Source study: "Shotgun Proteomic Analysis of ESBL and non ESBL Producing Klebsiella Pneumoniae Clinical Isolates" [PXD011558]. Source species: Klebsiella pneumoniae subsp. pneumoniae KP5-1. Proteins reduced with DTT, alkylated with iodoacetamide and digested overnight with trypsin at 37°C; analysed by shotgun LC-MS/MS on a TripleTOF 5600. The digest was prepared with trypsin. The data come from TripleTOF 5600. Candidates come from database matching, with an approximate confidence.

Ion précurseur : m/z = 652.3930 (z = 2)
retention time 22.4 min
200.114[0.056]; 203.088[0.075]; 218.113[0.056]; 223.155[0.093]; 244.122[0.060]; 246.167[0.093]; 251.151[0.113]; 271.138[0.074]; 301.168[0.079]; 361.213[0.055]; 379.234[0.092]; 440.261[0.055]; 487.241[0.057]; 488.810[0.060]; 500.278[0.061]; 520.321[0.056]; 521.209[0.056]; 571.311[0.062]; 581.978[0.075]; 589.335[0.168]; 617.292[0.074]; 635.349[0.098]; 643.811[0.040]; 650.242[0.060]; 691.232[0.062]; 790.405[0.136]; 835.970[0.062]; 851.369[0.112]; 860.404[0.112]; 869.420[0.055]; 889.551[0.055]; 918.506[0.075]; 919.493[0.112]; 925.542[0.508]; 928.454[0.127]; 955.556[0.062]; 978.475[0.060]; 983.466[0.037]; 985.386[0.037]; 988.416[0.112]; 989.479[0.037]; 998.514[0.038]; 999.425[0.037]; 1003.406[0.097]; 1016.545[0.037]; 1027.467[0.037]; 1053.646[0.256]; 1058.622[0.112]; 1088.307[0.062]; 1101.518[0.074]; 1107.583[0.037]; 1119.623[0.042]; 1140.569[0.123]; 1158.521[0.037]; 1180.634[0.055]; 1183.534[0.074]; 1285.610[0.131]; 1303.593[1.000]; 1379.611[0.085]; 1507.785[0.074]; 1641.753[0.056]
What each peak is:
y9	925.54
y10 +K	1053.65
b2 +HL	251.15
b3 +K	379.23
b10	1058.62
a2	223.16
Likeliest peptide: HLKPILLAGDAR
Estimated confidence: 0.90
Formula: C59H102N18O15
Mass error: -4.4 ppm
Cleavages seen: 3 of 11